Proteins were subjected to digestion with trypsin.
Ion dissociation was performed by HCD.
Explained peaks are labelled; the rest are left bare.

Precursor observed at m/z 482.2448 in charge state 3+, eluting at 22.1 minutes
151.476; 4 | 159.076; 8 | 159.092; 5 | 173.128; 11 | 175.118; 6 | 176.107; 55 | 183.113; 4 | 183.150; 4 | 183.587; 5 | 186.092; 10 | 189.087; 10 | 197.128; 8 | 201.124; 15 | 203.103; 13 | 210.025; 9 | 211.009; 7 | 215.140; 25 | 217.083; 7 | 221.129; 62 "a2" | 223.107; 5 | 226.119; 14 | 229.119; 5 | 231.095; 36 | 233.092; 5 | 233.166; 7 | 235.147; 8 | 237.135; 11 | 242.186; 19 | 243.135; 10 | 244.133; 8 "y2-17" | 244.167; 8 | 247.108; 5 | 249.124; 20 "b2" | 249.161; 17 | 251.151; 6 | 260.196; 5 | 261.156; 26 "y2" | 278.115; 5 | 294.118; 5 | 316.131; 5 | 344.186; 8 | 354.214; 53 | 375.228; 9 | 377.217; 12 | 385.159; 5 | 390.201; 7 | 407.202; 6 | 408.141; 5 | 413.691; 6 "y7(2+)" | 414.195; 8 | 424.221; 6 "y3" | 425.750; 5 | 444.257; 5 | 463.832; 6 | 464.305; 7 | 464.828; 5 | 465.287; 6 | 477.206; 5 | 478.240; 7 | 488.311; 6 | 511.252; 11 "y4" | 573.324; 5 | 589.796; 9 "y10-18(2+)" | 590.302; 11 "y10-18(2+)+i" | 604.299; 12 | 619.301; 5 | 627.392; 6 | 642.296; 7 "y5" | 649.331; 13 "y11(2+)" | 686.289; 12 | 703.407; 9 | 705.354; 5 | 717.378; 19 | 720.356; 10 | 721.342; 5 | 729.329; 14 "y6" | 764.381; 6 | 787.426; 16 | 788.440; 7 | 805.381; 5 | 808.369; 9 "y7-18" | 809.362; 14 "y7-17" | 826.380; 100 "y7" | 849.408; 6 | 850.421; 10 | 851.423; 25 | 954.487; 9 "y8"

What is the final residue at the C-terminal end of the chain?
The residue is lysine (K).

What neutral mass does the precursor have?
The m/z less the proton mass (1.00728), all multiplied by 3, is 1443.713 Da.

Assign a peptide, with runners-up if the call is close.
FTELKPSMSYNK [99%]

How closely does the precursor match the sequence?
Calculated m/z: 482.2429; error: +4.0 ppm.

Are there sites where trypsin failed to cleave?
It has none.

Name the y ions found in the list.
y2, y3, y4, y5, y6, y7, y8 and y11.